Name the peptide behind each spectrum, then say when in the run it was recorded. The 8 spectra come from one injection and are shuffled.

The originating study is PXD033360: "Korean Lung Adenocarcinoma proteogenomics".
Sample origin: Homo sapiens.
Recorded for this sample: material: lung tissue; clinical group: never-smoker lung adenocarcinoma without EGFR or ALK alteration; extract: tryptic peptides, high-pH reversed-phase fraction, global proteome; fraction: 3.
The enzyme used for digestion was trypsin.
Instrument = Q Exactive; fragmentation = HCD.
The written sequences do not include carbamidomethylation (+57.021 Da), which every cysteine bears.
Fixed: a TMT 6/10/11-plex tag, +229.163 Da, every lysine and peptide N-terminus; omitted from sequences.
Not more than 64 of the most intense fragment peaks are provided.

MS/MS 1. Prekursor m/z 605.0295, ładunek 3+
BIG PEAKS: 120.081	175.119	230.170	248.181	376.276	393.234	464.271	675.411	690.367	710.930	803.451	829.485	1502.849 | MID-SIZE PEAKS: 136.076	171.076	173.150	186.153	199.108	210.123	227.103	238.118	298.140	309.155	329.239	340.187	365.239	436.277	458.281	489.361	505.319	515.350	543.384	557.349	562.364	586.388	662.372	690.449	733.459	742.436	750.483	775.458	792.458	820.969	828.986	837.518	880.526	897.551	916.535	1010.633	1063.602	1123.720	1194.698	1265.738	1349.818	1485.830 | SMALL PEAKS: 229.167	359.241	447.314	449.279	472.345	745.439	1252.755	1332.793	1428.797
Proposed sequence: YAPELLFFAKR (0.99)
Fragment assignments: 175.119 y1+ | 750.483 y4+ | 897.551 y5+ | 449.279 y5++ | 1010.633 y6+ | 1123.720 y7+ | 562.364 y7++ | 1252.755 y8+ | 1349.818 y9+ | 675.411 y9++ | 710.930 y10++ | 393.234 b1+ | 464.271 b2+ | 690.367 b4+ | 803.451 b5+ | 916.535 b6+ | 1063.602 b7+ | 515.350 y2-NH3+ | 586.388 y3-NH3+ | 733.459 y4-NH3+ | 880.526 y5-NH3+ | 1332.793 y9-NH3+ | 365.239 a1+ | 436.277 a2+ | 662.372 a4+ | 775.458 a5+ | 199.108 int. PE-CO | 227.103 int. PE | 298.140 int. APE | 340.187 int. PEL | 120.081 Imm-F | 136.076 Imm-Y | 230.170 tag ion
RT (min): 159.9

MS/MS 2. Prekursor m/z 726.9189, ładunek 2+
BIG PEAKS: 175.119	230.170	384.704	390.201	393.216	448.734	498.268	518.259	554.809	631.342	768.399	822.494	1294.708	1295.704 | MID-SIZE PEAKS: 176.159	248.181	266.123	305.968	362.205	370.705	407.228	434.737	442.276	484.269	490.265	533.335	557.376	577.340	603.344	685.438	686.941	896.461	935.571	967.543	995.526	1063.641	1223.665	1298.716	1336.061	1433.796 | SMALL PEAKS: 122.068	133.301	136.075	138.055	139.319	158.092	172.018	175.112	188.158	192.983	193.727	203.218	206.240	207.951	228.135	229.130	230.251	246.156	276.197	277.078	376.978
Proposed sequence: CQLHQVIVAR (0.99)
Fragment assignments: 175.119 y1+ | 246.156 y2+ | 557.376 y5+ | 685.438 y6+ | 822.494 y7+ | 935.571 y8+ | 1063.641 y9+ | 390.201 b1+ | 518.259 b2+ | 631.342 b3+ | 768.399 b4+ | 896.461 b5+ | 448.734 b5++ | 995.526 b6+ | 498.268 b6++ | 554.809 b7++ | 158.092 y1-NH3+ | 229.130 y2-NH3+ | 362.205 a1+ | 490.265 a2+ | 603.344 a3+ | 228.135 int. QV | 266.123 int. HQ | 230.170 tag ion
RT (min): 90.7

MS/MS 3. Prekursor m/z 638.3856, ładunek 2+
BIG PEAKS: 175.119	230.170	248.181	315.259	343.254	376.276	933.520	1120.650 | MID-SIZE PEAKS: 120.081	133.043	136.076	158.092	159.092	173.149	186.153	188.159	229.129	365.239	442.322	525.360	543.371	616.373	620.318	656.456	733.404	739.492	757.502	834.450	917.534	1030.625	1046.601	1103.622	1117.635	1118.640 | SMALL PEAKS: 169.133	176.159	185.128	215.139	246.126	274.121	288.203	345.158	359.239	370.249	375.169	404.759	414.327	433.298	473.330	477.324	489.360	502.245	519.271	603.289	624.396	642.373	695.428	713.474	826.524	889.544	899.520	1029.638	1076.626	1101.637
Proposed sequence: LVTLTCLAR (0.99)
Fragment assignments: 175.119 y1+ | 359.239 y3+ | 519.271 y4+ | 620.318 y5+ | 733.404 y6+ | 834.450 y7+ | 933.520 y8+ | 343.254 b1+ | 442.322 b2+ | 543.371 b3+ | 656.456 b4+ | 757.502 b5+ | 917.534 b6+ | 1030.625 b7+ | 158.092 y1-NH3+ | 229.129 y2-NH3+ | 502.245 y4-NH3+ | 603.289 y5-NH3+ | 525.360 b3-H2O+ | 739.492 b5-H2O+ | 899.520 b6-H2O+ | 315.259 a1+ | 414.327 a2+ | 185.128 int. LA | 215.139 int. TL | 246.126 int. CL-CO | 274.121 int. CL | 345.158 int. CLA | 375.169 int. LTC | 133.043 Imm-C(cam) | 230.170 tag ion
RT (min): 149.3

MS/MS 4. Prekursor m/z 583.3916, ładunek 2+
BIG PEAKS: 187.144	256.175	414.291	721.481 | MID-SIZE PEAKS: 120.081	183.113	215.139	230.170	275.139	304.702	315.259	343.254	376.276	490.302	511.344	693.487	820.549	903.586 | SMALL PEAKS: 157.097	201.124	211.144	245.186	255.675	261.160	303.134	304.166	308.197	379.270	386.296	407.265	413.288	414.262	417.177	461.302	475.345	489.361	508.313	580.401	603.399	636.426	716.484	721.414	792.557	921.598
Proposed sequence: LAPPLVTLL (0.99)
Fragment assignments: 245.186 y2+ | 343.254 b1+ | 414.291 b2+ | 511.344 b3+ | 721.481 b5+ | 820.549 b6+ | 921.598 b7+ | 903.586 b7-H2O+ | 315.259 a1+ | 386.296 a2+ | 693.487 a5+ | 792.557 a6+ | 183.113 int. VT-H2O | 187.144 int. TL-CO | 201.124 int. VT | 211.144 int. PL | 215.139 int. TL | 308.197 int. PPL | 407.265 int. PPLV | 508.313 int. PPLVT | 230.170 tag ion
RT (min): 180.4

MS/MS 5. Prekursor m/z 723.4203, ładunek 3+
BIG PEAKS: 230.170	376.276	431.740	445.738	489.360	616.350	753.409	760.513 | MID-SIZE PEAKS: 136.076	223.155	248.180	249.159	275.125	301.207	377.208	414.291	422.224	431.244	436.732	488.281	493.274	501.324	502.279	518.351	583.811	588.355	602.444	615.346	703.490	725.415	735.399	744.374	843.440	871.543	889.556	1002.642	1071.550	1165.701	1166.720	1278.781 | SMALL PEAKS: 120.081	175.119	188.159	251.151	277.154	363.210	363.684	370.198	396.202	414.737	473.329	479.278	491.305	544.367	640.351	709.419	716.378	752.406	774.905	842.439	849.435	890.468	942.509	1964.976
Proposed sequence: ALSDHHIYLEGTLLK (0.99)
Fragment assignments: 376.276 y1+ | 489.360 y2+ | 602.444 y3+ | 703.490 y4+ | 760.513 y5+ | 889.556 y6+ | 1002.642 y7+ | 1165.701 y8+ | 1278.781 y9+ | 301.207 b1+ | 414.291 b2+ | 501.324 b3+ | 616.350 b4+ | 753.409 b5+ | 377.208 b5++ | 890.468 b6+ | 445.738 b6++ | 502.279 b7++ | 583.811 b8++ | 640.351 b9++ | 871.543 y6-H2O+ | 735.399 b5-H2O+ | 436.732 b6-H2O++ | 493.274 b7-H2O++ | 774.905 b12-H2O++ | 473.329 a3+ | 588.355 a4+ | 725.415 a5+ | 223.155 int. HI-CO | 249.159 int. IY-CO | 251.151 int. HI | 275.125 int. HH | 277.154 int. IY | 136.076 Imm-Y | 230.170 tag ion
RT (min): 137.8

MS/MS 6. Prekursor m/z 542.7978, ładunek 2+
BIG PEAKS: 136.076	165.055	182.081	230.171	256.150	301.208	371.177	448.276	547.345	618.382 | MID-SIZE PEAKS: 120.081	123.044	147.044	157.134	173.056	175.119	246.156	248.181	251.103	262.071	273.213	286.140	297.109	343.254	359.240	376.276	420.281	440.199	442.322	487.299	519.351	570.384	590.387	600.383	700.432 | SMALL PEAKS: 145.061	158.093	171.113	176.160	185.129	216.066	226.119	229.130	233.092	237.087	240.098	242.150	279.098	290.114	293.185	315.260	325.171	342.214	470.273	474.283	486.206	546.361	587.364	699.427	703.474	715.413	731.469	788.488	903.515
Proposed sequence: AFVAIGDY (0.99)
Fragment assignments: 182.081 y1+ | 297.109 y2+ | 301.208 b1+ | 448.276 b2+ | 547.345 b3+ | 618.382 b4+ | 731.469 b5+ | 788.488 b6+ | 903.515 b7+ | 279.098 y2-H2O+ | 273.213 a1+ | 420.281 a2+ | 519.351 a3+ | 590.387 a4+ | 703.474 a5+ | 145.061 int. GD-CO | 157.134 int. AI-CO | 171.113 int. VA | 173.056 int. GD | 185.129 int. AI | 242.150 int. AIG | 286.140 int. IGD | 120.081 Imm-F | 136.076 Imm-Y | 230.171 tag ion
RT (min): 165.4

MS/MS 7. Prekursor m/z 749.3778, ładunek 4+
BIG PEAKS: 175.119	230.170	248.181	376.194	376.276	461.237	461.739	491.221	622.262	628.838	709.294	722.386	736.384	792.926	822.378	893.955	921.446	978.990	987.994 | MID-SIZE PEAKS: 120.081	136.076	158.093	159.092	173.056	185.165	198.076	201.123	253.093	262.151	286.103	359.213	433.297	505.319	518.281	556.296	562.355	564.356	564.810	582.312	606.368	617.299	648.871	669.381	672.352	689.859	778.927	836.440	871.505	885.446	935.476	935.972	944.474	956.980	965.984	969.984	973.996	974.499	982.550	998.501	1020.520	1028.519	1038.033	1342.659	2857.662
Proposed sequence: EEEIRELQSQISDTSVVLSMDNSR (0.99)
Fragment assignments: 175.119 y1+ | 262.151 y2+ | 376.194 y3+ | 491.221 y4+ | 622.262 y5+ | 709.294 y6+ | 822.378 y7+ | 921.446 y8+ | 1020.520 y9+ | 359.213 b1+ | 617.299 b3+ | 564.810 b7++ | 628.838 b8++ | 672.352 b9++ | 736.384 b10++ | 792.926 b11++ | 836.440 b12++ | 893.955 b13++ | 944.474 b14++ | 987.994 b15++ | 158.093 y1-NH3+ | 998.501 b6-NH3+ | 556.296 b7-NH3++ | 885.446 b13-NH3++ | 935.476 b14-H2O++ | 935.972 b14-NH3++ | 978.990 b15-H2O++ | 1028.519 b16-H2O++ | 201.123 int. IS | 230.170 tag ion
RT (min): 162.2

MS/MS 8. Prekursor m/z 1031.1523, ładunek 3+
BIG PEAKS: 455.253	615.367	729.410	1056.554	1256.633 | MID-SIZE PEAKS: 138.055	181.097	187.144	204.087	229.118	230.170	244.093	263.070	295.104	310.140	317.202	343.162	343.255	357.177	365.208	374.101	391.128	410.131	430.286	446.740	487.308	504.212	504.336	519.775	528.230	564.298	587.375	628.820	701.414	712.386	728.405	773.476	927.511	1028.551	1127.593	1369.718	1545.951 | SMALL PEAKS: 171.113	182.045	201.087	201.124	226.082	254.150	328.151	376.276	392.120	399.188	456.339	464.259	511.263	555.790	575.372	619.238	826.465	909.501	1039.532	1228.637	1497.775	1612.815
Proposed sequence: SLGQNPTEAELQDM(ox)INEVDADGNGTID (0.90)
Fragment assignments: 317.202 b1+ | 430.286 b2+ | 487.308 b3+ | 615.367 b4+ | 729.410 b5+ | 826.465 b6+ | 927.511 b7+ | 1056.554 b8+ | 1127.593 b9+ | 1256.633 b10+ | 1369.718 b11+ | 1497.775 b12+ | 1612.815 b13+ | 229.118 y2-H2O+ | 712.386 b5-NH3+ | 909.501 b7-H2O+ | 1039.532 b8-NH3+ | 587.375 a4+ | 701.414 a5+ | 1228.637 a10+ | 171.113 int. LG | 201.087 int. EA | 244.093 int. QD | 263.070 int. DM(ox) | 310.140 int. PTE-H2O | 328.151 int. PTE | 343.162 int. NEV | 357.177 int. LQD | 391.128 int. QDM(ox) | 399.188 int. PTEA | 504.212 int. LQDM(ox) | 528.230 int. PTEAE | 230.170 tag ion
RT (min): 162.3